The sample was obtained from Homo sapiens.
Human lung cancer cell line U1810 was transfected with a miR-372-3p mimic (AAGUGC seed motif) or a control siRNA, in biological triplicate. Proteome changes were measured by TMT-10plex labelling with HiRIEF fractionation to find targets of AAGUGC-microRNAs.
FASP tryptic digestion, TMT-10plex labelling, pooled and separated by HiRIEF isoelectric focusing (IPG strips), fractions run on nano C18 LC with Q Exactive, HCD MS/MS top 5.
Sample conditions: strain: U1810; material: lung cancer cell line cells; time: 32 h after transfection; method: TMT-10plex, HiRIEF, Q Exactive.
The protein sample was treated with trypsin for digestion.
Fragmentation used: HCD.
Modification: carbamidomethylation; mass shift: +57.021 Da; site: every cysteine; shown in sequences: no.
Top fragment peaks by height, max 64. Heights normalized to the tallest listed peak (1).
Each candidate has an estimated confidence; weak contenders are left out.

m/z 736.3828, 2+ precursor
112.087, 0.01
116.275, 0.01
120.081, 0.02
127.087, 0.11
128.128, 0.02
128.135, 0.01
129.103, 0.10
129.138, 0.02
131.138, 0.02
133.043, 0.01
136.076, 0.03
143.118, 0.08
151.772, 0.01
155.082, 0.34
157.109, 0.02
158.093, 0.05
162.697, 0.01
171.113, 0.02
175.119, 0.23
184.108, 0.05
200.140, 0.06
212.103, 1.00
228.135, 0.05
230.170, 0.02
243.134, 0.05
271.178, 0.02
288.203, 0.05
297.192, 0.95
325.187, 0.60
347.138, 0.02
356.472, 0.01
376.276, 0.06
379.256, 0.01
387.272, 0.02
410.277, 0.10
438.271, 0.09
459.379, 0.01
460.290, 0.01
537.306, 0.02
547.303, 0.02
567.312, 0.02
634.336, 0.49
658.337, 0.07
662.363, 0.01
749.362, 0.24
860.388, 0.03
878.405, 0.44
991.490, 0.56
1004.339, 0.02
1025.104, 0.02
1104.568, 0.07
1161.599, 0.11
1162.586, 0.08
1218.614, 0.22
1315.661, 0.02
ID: [+43.0058]-IPGGIIEDSCVLR
Probability correct: 99%
Monoisotopic mass: 1470.7501 Da
Mass error: +0.7 ppm
Matched intensity: 77%
Cleavages seen: 12 of 12
From protein: T-complex protein 1 subunit gamma (CCT3, P49368)
Fragment matches: {"y1": 175.119, "y2": 288.203, "y3": 387.272, "y4": 547.303, "y5": 634.336, "y6": 749.362, "y7": 878.405, "y8": 991.490, "y9": 1104.568, "y10": 1161.599, "y11": 1218.614, "y12": 1315.661, "y12++": 658.337, "y1-H2O": 157.109, "y1-NH3": 158.093, "y2-NH3": 271.178, "y7-H2O": 860.388, "a1": 129.103, "internal-PG-CO": 127.087, "internal-GI-CO": 143.118, "internal-PG": 155.082, "internal-GI": 171.113, "internal-PGG": 212.103, "internal-GGI": 228.135, "internal-IE": 243.134, "internal-PGGI": 325.187, "internal-SCV": 347.138, "internal-PGGII": 438.271, "internal-PGGIIE": 567.312, "R-NH3 immonium": 112.087, "C(cam) immonium": 133.043}